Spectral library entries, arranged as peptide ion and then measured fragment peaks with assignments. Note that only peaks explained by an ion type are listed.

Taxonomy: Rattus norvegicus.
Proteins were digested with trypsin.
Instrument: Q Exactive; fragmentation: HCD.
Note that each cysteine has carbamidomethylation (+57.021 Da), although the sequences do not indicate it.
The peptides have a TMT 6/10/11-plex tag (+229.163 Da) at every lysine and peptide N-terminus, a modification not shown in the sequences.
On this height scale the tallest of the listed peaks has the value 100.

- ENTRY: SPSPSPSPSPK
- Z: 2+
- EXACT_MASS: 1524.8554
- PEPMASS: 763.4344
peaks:
230.17 : 91.1 cleaved tag | 317.20 : 56.4 b(1) | 473.33 : 100.0 y(2) | 657.42 : 31.2 y(4) | 841.50 : 58.8 y(6) |
928.53 : 16.0 y(7) | 1025.59 : 22.9 y(8) | 1209.67 : 28.2 y(10)
Match confidence: 99%